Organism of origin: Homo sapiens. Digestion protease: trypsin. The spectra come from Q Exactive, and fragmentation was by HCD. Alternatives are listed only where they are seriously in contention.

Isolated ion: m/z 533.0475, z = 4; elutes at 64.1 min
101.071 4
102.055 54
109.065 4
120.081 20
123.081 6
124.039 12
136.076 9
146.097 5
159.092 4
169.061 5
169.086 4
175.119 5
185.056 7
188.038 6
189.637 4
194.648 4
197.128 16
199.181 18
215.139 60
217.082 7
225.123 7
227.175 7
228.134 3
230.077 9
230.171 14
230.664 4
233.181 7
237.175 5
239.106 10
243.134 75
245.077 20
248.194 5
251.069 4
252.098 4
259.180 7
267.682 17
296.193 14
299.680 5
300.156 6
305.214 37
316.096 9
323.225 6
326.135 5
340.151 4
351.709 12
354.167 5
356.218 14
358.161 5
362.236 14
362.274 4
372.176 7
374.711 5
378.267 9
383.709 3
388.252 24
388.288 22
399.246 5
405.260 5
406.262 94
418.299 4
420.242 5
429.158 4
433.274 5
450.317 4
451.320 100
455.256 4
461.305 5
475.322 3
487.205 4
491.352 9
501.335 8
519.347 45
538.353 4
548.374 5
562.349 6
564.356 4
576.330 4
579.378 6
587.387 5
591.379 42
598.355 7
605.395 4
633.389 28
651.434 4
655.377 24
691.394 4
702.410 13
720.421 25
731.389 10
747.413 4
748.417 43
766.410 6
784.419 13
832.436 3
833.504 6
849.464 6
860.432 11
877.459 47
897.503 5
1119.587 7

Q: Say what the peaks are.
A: y1 +K(+304.21) = 451.320, y2 +M(+15.99) = 598.355, y2^2+ = 299.680, y3 +G = 655.377, y4 +E = 784.419, y5 +I = 897.503, b1 +(+304.21)-T = 406.262, b2 +L = 519.347, b3 +N = 633.389, b4 +D = 748.417, b5 +E = 877.459, b7 +LE = 1119.587, y2-CH4SO^2+ = 267.682, y3-CH4SO = 591.379, y4-H2O = 766.410, y4-H2O^2+ = 383.709, y5-CH4SO = 833.504, b2-H2O = 501.335, b4-NH3 = 731.389, b5-NH3 = 860.432, a1 = 378.267, a2 = 491.352, a3 = 605.395, a4 = 720.421, a5 = 849.464, internal IEG = 300.156, internal DEL-H2O = 340.151, internal ELE-H2O = 354.167, internal LEI = 356.218, internal DEL = 358.161, internal ELE = 372.176, internal DELE = 487.205, Imm-E = 102.055, tag ion = 305.214

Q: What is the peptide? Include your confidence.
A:
1. (+304.21)-TLNDELEIIEGM(+15.99)K(+304.21) (prob. 99%)